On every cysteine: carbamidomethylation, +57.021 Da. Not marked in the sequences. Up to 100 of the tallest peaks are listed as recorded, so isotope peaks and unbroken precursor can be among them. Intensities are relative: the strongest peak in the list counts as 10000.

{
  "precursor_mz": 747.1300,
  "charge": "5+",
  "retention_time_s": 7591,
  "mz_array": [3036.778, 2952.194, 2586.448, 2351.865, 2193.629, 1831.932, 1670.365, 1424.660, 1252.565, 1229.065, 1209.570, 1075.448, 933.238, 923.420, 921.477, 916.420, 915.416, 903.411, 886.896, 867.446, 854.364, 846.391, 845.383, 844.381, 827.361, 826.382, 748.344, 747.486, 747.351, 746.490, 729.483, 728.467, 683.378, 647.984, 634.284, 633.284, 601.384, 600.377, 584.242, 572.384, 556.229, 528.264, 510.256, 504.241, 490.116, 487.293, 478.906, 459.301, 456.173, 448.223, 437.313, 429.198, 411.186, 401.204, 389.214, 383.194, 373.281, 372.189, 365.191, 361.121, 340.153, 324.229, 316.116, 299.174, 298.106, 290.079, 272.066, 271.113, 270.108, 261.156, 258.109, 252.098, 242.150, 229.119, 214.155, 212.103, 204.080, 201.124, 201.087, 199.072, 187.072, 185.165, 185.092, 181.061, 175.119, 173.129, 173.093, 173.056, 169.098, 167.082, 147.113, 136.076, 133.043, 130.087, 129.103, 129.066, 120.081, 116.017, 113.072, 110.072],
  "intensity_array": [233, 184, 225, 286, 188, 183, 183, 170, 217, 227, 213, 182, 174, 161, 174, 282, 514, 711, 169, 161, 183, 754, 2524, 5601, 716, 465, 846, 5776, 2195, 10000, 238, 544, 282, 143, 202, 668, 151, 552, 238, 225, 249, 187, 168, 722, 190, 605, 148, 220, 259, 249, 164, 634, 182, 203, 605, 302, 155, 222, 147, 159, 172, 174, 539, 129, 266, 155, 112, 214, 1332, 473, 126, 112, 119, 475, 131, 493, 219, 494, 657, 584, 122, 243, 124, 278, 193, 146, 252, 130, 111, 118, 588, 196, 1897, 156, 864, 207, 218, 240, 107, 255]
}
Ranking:
#1 EADLVTTHELGHN(+0.98)FGAEHDPDGLAECAPNEDQGGK: fairly confident, 90%
Mods: deamidation on N13
Formula: C155H231N45O61S
Error: +1.6 ppm
Intensity explained: 46%
Cleavages seen: 12 of 34
Protein's organism: Homo sapiens
Annotation:
H immonium: 110.072
F immonium: 120.081
internal-GA: 129.066
y1-H2O: 129.103
y1-NH3: 130.087
C(cam) immonium: 133.043
y1: 147.113
internal-AP: 169.098
internal-DG: 173.056
a2: 173.093
internal-VT-CO: 173.129
internal-AD: 187.072
b2: 201.087
internal-VT: 201.124
internal-PN: 212.103
internal-DL: 229.119
internal-GLA: 242.150
internal-GAE: 258.109
y3: 261.156
internal-PDG: 270.108
internal-PDG isotope: 271.113
internal-EC: 290.079
b3-H2O: 298.106
b3: 316.116
internal-AEC: 361.121
y4-NH3: 372.189
internal-PDGL: 383.194
y4: 389.214
a4: 401.204
b4-H2O: 411.186
b4: 429.198
internal-PNED: 456.173
y5: 504.241
b5-H2O: 510.256
b5: 528.264
y6: 633.284
y6 isotope: 634.284
y8-NH3: 827.361
y8: 844.381
y8 isotope: 845.383
y8 2nd isotope: 846.391
b17-NH3++: 903.411
y9: 915.416
y9 isotope: 916.420
y10: 1075.448

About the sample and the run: The sample was prepared from Homo sapiens. Recorded for this sample: strain: HEK293T; material: cells; method: Q Exactive, data-dependent MS/MS. Protein digestion was performed with trypsin. Fragmentation type: HCD.